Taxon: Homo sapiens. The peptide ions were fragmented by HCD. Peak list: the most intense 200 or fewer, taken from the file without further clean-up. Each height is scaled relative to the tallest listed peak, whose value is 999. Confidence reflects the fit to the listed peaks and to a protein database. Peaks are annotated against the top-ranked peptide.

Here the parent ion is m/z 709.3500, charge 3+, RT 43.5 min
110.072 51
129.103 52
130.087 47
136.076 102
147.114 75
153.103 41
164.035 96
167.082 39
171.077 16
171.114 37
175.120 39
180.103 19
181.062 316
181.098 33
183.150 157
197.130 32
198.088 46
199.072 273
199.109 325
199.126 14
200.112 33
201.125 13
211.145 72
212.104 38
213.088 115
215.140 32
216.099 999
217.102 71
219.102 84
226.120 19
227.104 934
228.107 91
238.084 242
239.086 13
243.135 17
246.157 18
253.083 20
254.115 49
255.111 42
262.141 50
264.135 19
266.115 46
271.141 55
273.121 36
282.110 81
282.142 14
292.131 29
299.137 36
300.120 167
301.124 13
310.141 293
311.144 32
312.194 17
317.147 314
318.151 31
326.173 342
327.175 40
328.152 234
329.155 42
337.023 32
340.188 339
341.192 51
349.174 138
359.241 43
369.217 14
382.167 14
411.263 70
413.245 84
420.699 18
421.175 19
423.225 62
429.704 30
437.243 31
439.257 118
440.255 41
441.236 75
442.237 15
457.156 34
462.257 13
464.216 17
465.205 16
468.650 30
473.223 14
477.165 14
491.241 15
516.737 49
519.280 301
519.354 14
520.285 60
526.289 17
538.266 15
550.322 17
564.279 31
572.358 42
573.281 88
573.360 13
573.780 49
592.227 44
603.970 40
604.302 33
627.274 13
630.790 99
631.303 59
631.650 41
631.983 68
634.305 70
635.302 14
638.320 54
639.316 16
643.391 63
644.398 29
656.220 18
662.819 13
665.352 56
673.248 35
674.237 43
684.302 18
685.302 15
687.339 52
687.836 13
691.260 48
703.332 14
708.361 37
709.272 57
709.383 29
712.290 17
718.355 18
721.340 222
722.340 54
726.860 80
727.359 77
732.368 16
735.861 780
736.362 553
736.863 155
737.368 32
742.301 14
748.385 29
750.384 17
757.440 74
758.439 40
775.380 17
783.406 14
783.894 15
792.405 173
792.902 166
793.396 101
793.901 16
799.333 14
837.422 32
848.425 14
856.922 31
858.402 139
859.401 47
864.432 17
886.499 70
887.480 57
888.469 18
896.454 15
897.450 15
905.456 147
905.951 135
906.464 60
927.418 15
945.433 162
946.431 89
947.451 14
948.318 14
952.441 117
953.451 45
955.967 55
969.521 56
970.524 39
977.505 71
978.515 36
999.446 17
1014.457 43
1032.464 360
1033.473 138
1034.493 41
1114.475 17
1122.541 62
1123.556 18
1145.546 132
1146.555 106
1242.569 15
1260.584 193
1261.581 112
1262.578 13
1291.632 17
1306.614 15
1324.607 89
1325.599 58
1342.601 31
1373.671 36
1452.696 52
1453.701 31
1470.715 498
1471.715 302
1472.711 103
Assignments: 147.11: y1+, 262.14: y2+, 349.17: y3+, 462.26: y4+, 519.28: y5+, 634.31: y6+, 721.34: y7+, 858.40: y8+, 429.70: y8++, 945.43: y9+, 473.22: y9++, 1032.46: y10+, 516.74: y10++, 1145.55: y11+, 573.28: y11++, 1260.58: y12+, 630.79: y12++, 1373.67: y13+, 687.34: y13++, 1470.72: y14+, 735.86: y14++, 792.41: y15++, 856.92: y16++, 905.46: y17++, 603.97: y17+++, 216.10: b2+, 317.15: b3+, 129.10: y1-H2O+, 130.09: y1-NH3+, 703.33: y7-H2O+, 420.70: y8-H2O++, 927.42: y9-H2O+, 464.22: y9-H2O++, 1014.46: y10-H2O+, 564.28: y11-H2O++, 1242.57: y12-H2O+, 1452.70: y14-H2O+, 726.86: y14-H2O++, 783.41: y15-H2O++, 783.89: y15-NH3++, 896.45: y17-H2O++, 198.09: b2-H2O+, 199.07: b2-NH3+, 299.14: b3-H2O+, 300.12: b3-NH3+, 638.32: b6-H2O+, 171.11: internal GL, 181.10: internal TP-H2O, 183.15: internal IP-CO, 199.11: internal TP, 201.13: internal IS, 211.15: internal IP, 215.14: internal EI-CO, 227.10: internal PE, 243.14: internal EI, 310.14: internal TPE-H2O, 326.17: internal PID, 328.15: internal TPE, 340.19: internal PEI, 437.24: internal PEIP, 439.26: internal IPID, 441.24: internal TPEI, 526.29: internal PIDIS, 665.35: internal PEIPID, 110.07: imm(H), 200.11: internal TP isotope, 217.10: b2+ isotope, 228.11: internal PE isotope, 301.12: b3-NH3+ isotope, 311.14: internal TPE-H2O isotope, 318.15: b3+ isotope, 327.18: internal PID isotope, 329.16: internal TPE isotope, 341.19: internal PEI isotope, 442.24: internal TPEI isotope, 520.29: y5+ isotope, 573.78: y11++ isotope, 604.30: y17+++ isotope, 687.84: y13++ isotope, 722.34: y7+ isotope, 727.36: y14-H2O++ isotope, 736.36: y14++ isotope, 736.86: y14++ 2nd isotope, 737.37: y14++ 3rd isotope, 792.90: y15++ isotope, 859.40: y8+ isotope, 905.95: y17++ isotope, 946.43: y9+ isotope, 1033.47: y10+ isotope, 1146.56: y11+ isotope, 1261.58: y12+ isotope, 1262.58: y12+ 2nd isotope, 1453.70: y14-H2O+ isotope, 1471.72: y14+ isotope, 1472.71: y14+ 2nd isotope
Top candidate: SQTPEIPIDISSHSDGLSDK
Posterior probability: 99%
PTMs: none
Elemental formula: C89H144N24O36
Monoisotopic mass: 2125.0175 Da
Intensity explained: 73%
Bonds covered: 18 of 19
Protein match: Mitogen-activated protein kinase kinase kinase 13 (MAP3K13, O43283)
Position in protein: 890-909
Precursor neutral mass: 2125.028 Da
Residues the ladder does not order: S1-Q2